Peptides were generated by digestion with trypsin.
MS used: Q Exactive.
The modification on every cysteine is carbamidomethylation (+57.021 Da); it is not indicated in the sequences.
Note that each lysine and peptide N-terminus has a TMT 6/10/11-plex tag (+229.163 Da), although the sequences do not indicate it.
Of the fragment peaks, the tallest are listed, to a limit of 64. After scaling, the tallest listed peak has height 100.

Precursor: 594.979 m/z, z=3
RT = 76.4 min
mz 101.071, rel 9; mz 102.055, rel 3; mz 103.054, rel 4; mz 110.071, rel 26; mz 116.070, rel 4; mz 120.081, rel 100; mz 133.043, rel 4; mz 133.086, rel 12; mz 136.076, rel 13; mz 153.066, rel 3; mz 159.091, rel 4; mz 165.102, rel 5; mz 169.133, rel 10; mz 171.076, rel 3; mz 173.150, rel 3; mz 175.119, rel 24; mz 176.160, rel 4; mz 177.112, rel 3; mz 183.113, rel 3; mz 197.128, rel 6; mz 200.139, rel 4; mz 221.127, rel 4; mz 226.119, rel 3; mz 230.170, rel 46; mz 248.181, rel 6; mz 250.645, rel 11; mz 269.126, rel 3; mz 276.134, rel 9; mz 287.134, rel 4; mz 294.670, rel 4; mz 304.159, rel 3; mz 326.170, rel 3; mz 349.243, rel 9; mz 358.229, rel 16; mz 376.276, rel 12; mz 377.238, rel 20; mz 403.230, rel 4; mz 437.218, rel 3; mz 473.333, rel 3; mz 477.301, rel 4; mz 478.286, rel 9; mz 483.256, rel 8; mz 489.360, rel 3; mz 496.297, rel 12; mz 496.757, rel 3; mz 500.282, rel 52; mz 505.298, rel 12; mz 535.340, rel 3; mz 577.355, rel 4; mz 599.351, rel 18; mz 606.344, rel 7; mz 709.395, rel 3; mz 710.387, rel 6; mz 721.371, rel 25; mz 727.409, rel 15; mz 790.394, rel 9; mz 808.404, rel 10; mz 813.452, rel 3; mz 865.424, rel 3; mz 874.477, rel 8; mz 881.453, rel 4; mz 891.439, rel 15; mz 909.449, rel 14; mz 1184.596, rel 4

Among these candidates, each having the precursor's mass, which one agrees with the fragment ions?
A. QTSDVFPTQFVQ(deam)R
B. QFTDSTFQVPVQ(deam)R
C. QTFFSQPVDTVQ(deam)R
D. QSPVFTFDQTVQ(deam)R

QFTDSTFQVPVQ(deam)R, candidate B.

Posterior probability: 99%
Annotation:
Imm-Q	101.071
Imm-F	120.081
VP-CO internal	169.133
y1	175.119
VP internal	197.128
intact tag	230.170
y4^2+	250.645
FQ internal	276.134
y2-NH3	287.134
y2	304.159
PVQ(deam) internal	326.170
b1	358.229
y3	403.230
a2	477.301
y4-NH3	483.256
y4	500.282
b2	505.298
y5	599.351
b3	606.344
y6-NH3	710.387
b4	721.371
y6	727.409
b5-H2O	790.394
b5	808.404
y7	874.477
a6	881.453
b6-H2O	891.439
b6	909.449